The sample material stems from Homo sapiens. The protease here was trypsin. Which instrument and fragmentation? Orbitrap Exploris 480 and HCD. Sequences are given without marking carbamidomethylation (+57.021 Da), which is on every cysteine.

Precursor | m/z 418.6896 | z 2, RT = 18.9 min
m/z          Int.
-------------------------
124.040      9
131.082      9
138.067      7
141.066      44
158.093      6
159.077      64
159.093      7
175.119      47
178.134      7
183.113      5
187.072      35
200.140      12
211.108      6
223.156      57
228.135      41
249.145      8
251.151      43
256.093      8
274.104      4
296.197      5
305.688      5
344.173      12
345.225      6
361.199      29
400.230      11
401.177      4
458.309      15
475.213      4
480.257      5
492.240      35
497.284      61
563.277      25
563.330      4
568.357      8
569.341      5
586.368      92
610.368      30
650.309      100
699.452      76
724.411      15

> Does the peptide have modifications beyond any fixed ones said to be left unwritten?
None to report.

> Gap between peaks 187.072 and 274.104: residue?
The two peaks differ by 87.032; this matches serine (S), residue mass 87.032.

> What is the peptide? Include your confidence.
1) GESAMWR [confident, 99%]

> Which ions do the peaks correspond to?
158.093  y1-NH3
159.077  a2
159.093  Imm-W
175.119  y1
187.072  b2
256.093  b3-H2O
274.104  b3
344.173  y2-NH3
361.199  y2
475.213  y3-NH3
492.240  y3
563.277  y4
650.309  y5
Likely co-fragmented peptide: INIPPQR, charge 2, m/z 419.25; its peaks: b2 228.135, y3 400.230, y4 497.284, y5 610.368, y6 724.411